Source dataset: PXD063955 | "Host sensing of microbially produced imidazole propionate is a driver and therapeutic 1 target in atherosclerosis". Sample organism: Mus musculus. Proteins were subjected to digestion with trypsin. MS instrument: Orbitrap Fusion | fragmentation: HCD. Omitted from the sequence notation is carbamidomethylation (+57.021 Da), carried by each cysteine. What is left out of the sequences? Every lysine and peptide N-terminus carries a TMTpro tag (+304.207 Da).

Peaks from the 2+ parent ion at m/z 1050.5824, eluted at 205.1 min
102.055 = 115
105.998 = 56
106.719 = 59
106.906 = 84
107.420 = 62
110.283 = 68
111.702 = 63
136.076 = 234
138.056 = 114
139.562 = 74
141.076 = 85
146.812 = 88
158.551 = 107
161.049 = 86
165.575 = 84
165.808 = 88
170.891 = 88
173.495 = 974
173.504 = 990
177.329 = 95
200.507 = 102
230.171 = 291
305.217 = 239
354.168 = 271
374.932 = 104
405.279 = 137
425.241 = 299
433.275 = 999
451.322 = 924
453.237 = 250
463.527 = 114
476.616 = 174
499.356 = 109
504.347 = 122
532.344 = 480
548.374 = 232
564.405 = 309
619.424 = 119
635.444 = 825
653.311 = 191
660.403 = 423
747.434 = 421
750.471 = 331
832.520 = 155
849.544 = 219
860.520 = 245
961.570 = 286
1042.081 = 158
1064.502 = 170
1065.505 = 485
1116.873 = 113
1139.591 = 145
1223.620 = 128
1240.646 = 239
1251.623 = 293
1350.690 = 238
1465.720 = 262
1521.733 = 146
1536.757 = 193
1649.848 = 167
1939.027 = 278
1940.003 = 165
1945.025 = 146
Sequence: no peptide assigned